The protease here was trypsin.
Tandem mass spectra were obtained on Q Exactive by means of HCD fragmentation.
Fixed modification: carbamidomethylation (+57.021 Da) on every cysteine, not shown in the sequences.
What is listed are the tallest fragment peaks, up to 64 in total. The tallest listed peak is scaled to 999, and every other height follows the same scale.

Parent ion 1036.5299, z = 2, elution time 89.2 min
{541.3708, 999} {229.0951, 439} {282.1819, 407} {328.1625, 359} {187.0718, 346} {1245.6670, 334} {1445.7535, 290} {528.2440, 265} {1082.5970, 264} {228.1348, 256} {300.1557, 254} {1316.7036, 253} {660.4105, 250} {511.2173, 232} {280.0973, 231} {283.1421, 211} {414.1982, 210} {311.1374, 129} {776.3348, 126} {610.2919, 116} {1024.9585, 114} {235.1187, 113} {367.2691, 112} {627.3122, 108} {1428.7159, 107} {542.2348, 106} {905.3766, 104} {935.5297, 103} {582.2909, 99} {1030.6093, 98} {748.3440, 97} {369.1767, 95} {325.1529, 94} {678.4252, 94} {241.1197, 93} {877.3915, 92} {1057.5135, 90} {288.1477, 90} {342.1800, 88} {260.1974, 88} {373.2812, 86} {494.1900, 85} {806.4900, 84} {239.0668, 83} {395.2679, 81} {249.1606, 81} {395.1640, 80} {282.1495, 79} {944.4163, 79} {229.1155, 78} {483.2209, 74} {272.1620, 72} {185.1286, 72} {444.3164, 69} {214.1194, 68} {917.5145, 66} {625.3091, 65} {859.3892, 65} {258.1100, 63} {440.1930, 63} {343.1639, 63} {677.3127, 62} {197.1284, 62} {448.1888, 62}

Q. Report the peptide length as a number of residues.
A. Peptide length = 18 residues.

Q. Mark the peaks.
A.
ion	m/z
y2 +LK	260.1974
y3 +L	373.2812
y4 +A	444.3164
y5 +P	541.3708
y6 +H	678.4252
y7 +Q	806.4900
y8 +E	935.5297
y9 +F	1082.5970
y10 +Y	1245.6670
y11 +A	1316.7036
y12 +E	1445.7535
b2 +DA	187.0718
b3 +I	300.1557
b4 +N	414.1982
b5 +N	528.2440
b6 +V	627.3122
y8-H2O	917.5145
y12-NH3	1428.7159
b3-H2O	282.1495
b5-NH3	511.2173
b6-NH3	610.2919
a3	272.1620
internal-AI	185.1286
internal-NV	214.1194
internal-IN	228.1348
internal-NN	229.0951
internal-HP	235.1187
internal-EQ	258.1100
internal-PAL	282.1819
internal-YF-CO	283.1421
internal-YF	311.1374
internal-NVE-H2O	325.1529
internal-NNV	328.1625
internal-INN	342.1800
internal-NVE	343.1639
internal-PALL	395.2679
internal-FEQH	542.2348

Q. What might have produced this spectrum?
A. DAINNVEAYFEQHPALLK, probability 99%

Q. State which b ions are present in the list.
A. b2, b3, b4, b5 and b6.

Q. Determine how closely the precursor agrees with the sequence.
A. The calculated m/z equals 1036.5260; accordingly, the error equals +3.8 ppm.

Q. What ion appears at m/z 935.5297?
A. At m/z 935.5297: y8, corresponding to the last 8 residues (EQHPALLK), charge 1+.